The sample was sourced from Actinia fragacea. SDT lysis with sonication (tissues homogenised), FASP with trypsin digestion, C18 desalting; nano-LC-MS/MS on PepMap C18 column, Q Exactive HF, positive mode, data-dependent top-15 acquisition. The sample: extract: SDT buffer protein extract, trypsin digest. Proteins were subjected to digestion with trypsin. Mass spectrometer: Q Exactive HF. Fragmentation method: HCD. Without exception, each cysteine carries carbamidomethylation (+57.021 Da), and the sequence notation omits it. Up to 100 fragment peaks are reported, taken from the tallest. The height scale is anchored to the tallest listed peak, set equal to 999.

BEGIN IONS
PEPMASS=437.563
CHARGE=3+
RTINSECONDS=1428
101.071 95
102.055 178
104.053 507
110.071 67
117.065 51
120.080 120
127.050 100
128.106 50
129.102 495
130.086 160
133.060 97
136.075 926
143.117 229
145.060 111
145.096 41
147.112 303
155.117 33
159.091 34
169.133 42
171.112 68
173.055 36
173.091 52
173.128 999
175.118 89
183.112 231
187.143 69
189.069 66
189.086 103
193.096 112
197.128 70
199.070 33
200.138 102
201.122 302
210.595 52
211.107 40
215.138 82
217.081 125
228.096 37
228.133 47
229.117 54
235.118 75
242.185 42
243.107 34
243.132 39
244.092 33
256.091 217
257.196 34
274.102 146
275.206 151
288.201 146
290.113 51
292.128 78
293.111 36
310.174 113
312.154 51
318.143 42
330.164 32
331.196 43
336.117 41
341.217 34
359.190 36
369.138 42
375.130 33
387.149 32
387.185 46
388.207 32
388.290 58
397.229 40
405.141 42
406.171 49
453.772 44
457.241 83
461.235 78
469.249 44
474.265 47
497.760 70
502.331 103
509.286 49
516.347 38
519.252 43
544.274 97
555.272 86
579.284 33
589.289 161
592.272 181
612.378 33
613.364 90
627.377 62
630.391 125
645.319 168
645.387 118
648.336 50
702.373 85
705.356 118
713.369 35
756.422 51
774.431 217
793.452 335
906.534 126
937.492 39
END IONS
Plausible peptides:
1. MGSEIYQNLKK [0.99]
PTMs: none | Molecular formula: C57H95N15O18S | Explained intensity: 41% | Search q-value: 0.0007 | Source protein: Enolase (LOC116297526, A0A6P8I1G4) | Residues whose order the peaks leave open: M1-G2, S3-E4
Fragment ions: {"y1": 147.11, "y2": 275.21, "y3": 388.29, "y4": 502.33, "y5": 630.39, "y6": 793.45, "y6^2": 397.23, "y7": 906.53, "y7^2": 453.77, "b2": 189.07, "b4": 405.14, "y1-H2O": 129.10, "y1-NH3": 130.09, "y2-H2O": 257.20, "y5-NH3": 613.36, "y8-H2O^2": 509.29, "int. GSE-H2O": 256.09, "int. GSE": 274.10, "int. SEI-H2O": 312.15, "int. SEI": 330.16, "int. GSEI": 387.19, "int. YQN": 406.17, "int. IYQN": 519.25, "imm. Q": 101.07, "imm. E": 102.06, "imm. M": 104.05, "imm. Y": 136.08}